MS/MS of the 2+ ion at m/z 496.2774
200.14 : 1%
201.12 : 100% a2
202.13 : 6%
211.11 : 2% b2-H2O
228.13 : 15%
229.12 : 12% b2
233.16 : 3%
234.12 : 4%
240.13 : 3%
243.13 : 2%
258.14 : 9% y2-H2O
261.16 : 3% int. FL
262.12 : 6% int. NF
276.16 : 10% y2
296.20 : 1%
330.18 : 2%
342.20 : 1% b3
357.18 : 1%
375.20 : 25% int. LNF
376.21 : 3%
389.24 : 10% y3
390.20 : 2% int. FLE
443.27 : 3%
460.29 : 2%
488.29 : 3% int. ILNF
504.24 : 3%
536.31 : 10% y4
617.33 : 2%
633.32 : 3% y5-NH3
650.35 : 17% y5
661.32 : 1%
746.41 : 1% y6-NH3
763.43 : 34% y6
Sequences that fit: {"DILNFLEK": "very strong, 99%"}
Molecular formula: C46H74N10O14; Theoretical neutral mass: 990.5386 Da; Precursor error: +1.7 ppm; Matched intensity: 82%; Cleavages seen: 5 of 7; Protein match: Dihydrolipoamide acetyltransferase component of pyruvate dehydrogenase complex (Dbt, F7EMY8); Position in protein: 204-211; Taxon: Rattus norvegicus; Cleavage: one end was not made by the enzyme; Residues the ladder does not order: D1-I2, E7-K8

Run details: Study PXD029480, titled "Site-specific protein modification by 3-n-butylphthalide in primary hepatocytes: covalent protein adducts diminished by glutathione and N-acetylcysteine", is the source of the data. In terms of species, the sample is from Rattus norvegicus. Protease used: trypsin. Acquisition instrument: Q Exactive HF-X.